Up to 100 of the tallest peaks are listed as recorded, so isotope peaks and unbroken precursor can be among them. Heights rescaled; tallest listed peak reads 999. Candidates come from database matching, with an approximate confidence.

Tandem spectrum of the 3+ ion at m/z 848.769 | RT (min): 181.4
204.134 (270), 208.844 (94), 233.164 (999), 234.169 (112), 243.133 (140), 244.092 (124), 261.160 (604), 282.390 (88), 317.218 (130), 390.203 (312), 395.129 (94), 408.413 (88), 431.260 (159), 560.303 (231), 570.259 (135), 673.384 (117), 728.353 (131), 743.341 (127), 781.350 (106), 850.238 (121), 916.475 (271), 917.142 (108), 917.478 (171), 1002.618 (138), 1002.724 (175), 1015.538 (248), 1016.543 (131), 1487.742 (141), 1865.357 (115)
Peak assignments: 233.164 a2, 261.160 b2, 390.203 b3, 916.475 y9, 204.134 y2, 1015.538 y10, 560.303 y5, 917.478 y9 isotope, 431.260 y4, 243.133 LE internal, 1016.543 y10 isotope, 317.218 y3, 244.092 EN internal, 673.384 y6, 234.169 a2 isotope
Sequence: FLEVFIDGHWWVVGDALENIGK (90%)
Explained intensity: 71%; Bond coverage: 9 of 21; Protein match: Chlorosome protein E (csmE, Q46386); Protein positions: 18-39; Protein's organism: Chlorobaculum tepidum

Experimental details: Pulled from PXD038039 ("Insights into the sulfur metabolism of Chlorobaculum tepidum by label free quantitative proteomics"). In terms of species, the sample is from Chlorobaculum tepidum TLS. Experimental condition: material: whole cell lysate; time: 40 hours post incubation. Proteins were digested with trypsin. The technique used to fragment the peptides was HCD.